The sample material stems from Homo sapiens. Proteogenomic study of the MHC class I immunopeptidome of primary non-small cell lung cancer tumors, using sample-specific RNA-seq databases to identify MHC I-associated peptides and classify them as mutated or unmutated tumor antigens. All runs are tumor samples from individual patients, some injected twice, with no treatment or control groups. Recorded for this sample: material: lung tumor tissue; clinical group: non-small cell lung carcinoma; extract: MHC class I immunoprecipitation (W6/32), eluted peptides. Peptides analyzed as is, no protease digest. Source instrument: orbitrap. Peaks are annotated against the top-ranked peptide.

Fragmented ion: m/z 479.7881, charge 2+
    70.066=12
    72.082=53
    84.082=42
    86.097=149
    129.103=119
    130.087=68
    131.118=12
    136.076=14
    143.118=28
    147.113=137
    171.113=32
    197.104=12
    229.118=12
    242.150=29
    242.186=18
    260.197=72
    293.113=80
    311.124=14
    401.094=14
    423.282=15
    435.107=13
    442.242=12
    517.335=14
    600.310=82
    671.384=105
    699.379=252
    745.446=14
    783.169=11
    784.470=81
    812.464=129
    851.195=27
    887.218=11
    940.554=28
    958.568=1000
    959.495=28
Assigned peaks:
147.113: y1
260.197: y2
517.335: y5
745.446: y7
442.242: b4
600.310: b6
699.379: b7
812.464: b8
129.103: y1-H2O
130.087: y1-NH3
242.186: y2-H2O
197.104: b2-NH3
671.384: a7
784.470: a8
958.568: prec
72.082: immonium V
84.082: immonium K-NH3
86.097: immonium L/I
Call: GRVETGVLK
Confidence: 99%
Runners-up: none found
Modified residues: none | Calculated mass: 957.5607 Da | Intensity explained: 86% | Backbone bonds with an ion: 5 of 8 | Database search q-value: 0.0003 | Neutral mass: 957.562 Da | Order not shown by the fragments: G1-R2, V3-E4, T5-G6